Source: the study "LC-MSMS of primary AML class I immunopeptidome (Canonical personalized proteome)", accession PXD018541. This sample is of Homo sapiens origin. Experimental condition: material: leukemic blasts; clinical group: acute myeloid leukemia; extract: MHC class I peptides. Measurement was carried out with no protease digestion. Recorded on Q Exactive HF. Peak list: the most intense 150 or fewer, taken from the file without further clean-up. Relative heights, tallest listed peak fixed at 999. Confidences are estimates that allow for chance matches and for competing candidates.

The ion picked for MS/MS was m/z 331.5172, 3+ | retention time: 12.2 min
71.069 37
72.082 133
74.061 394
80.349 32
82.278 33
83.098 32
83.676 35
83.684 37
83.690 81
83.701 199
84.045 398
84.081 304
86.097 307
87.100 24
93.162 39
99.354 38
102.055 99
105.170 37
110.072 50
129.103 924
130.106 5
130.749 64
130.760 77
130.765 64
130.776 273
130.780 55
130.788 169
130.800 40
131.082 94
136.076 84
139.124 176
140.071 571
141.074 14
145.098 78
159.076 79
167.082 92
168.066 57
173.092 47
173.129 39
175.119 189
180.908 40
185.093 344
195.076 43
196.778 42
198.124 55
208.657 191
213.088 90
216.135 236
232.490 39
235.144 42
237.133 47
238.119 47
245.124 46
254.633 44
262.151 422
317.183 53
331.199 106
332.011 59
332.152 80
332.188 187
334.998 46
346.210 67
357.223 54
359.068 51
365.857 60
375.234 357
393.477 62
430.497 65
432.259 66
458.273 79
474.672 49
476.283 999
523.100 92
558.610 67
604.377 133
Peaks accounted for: y1 = 175.119, y2 = 262.151, y3 = 375.234, y4 = 476.283, y5 = 604.377, y6++ = 346.210, y8++ = 432.259, y2-NH3 = 245.124, y3-H2O = 357.223, y4-H2O = 458.273, b2-H2O = 213.088, a1 = 102.055, internal SKT = 317.183, T immonium = 74.061, E-H2O immonium = 84.045, K-NH3 immonium = 84.081, L/I immonium = 86.097, L/I immonium isotope = 87.100
Shortlist:
- ETASKTLSR (confidence 0.99)
Mods: none | Elemental formula: C40H73N13O16 | Error: -0.1 ppm | Explained intensity: 41% | From protein: E3 ubiquitin-protein ligase RNF213 (RNF213, Q63HN8) | Protein positions: 3983-3991 | Taxon: Homo sapiens | Order not fixed by the main ion series: T2-A3